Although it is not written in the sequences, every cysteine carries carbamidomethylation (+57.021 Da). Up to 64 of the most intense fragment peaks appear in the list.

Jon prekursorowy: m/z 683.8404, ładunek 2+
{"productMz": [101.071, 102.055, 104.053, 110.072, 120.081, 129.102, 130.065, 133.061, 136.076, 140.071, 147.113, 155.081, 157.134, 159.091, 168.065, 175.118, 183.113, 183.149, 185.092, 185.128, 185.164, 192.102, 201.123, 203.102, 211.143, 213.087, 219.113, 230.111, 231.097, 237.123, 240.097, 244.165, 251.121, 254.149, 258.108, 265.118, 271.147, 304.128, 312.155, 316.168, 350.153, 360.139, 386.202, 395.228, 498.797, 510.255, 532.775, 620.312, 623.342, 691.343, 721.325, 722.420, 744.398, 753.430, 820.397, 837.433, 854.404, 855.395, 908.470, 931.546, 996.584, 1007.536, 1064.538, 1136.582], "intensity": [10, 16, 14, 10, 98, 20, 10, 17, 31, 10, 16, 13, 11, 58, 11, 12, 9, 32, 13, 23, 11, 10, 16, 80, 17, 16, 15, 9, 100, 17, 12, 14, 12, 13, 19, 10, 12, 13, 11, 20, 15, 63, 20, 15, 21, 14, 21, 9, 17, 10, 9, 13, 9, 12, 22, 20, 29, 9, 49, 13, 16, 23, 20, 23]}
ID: TEEVADVLDTFK
Confidence: confident, 99%
Lower-ranked matches: n/a
Elemental formula: C60H95N13O23 | Calculated mass: 1365.6664 Da | Mass error: -0.1 ppm | Bond coverage: 8 of 11 | Measured neutral mass: 1365.666 Da
Annotated peaks:
- E immonium, 102.055
- F immonium, 120.081
- y1-H2O, 129.102
- y1, 147.113
- a2, 203.102
- b2-H2O, 213.087
- b2, 231.097
- b3, 360.139
- y3, 395.228
- y4, 510.255
- y5, 623.342
- y7, 837.433
- y8, 908.470
- y9, 1007.536
- y10, 1136.582

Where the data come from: organism=Arabidopsis thaliana. Sample details: material: anthers; time: flower stage 12-15; genotype: wild type; extract: anti-FLAG immunoprecipitation. The protein sample was treated with trypsin for digestion. Instrument used: LTQ. Fragmentation used: HCD.